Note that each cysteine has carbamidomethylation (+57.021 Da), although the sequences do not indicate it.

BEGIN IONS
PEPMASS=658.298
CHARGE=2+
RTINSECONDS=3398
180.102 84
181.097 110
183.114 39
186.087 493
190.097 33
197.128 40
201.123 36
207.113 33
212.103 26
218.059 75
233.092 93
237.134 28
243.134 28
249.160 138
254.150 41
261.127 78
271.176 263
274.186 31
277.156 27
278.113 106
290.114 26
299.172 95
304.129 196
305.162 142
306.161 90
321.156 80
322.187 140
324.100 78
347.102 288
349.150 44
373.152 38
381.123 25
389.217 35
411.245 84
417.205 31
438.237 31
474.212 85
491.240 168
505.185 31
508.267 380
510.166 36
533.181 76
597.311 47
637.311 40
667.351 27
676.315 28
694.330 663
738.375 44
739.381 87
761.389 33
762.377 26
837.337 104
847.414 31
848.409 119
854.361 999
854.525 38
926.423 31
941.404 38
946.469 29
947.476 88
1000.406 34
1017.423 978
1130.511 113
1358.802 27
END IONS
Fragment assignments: 322.19 is y2, 508.27 is y3, 637.31 is y4, 694.33 is y5, 854.36 is y6, 1017.42 is y7, 1130.51 is y8, 186.09 is b3, 299.17 is b4, 305.16 is y2-17, 491.24 is y3-17, 676.32 is y5-18, 837.34 is y6-17, 1000.41 is y7-17, 271.18 is a4, 218.06 is int(CG), 249.16 is int(LY-28), 277.16 is int(LY), 324.10 is int(YC), 347.10 is int(CGE), 373.15 is int(GEW), 381.12 is int(YCG), 510.17 is int(YCGE), 533.18 is int(CGEW)
Proposed sequence: GGALYCGEWFR [99%]
Molecular formula: C60H82N16O16S
Calculated mass: 1314.5815 Da
Share of listed intensity explained: 71%
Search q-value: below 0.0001
Species: Leishmania mexicana

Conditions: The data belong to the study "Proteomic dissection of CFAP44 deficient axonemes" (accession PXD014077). This sample is of Leishmania mexicana MHOM/GT/2001/U1103 origin. Conditions of this sample: strain: MHOM/GT/2001/U1103 Cas9 T7; material: flagellar skeletons (axonemes) of promastigotes; genotype: parental (Cas9 T7); extract: detergent- and salt-insoluble flagellar skeleton fraction. The protein sample was treated with trypsin for digestion. Instrument and fragmentation method: Q Exactive, HCD.